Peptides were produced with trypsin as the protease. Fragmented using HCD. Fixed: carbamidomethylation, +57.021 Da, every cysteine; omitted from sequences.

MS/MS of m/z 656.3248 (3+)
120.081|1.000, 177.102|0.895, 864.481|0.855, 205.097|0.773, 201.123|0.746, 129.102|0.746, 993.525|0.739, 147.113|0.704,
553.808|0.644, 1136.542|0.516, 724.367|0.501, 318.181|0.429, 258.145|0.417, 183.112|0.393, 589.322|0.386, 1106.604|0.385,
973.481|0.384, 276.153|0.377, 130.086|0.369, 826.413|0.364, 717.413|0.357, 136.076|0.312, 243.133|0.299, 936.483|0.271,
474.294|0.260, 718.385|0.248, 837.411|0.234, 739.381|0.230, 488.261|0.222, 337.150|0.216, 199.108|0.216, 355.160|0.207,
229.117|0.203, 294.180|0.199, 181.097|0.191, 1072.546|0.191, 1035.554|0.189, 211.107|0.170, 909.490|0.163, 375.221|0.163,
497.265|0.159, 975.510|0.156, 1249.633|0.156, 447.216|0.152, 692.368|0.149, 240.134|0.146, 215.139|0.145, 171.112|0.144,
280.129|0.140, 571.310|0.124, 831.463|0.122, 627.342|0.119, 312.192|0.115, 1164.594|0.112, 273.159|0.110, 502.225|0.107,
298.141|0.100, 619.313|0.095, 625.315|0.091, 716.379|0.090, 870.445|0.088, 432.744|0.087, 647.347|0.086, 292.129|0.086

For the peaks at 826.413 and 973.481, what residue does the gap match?
Observed 147.068, residue mass 147.068, matched to phenylalanine (F).

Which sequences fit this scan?
EVSGFPTIYFSPM(ox)YGKK
How sure: high, 98%
Not ruled out: n/a

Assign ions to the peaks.
120.08 (immonium F), 129.10 (y(1)-H2O), 130.09 (y(1)-NH3), 136.08 (immonium Y), 147.11 (y(1)), 201.12 (a(2)), 211.11 (b(2)-H2O), 229.12 (b(2)), 292.13 (internal SGF), 294.18 (internal PTI-H2O), 298.14 (b(3)-H2O), 312.19 (internal PTI), 355.16 (b(4)-H2O), 502.23 (b(5)-H2O), 625.32 (y(10)++), 692.37 (y(12)-CH4SO++), 724.37 (y(12)++), 739.38 (y(6)), 826.41 (y(7)), 973.48 (y(8)), 1072.55 (y(9)-CH4SO), 1136.54 (y(9)), 1249.63 (y(10))

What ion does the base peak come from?
m/z 120.081 is assigned as immonium F, that is, the immonium ion of phenylalanine.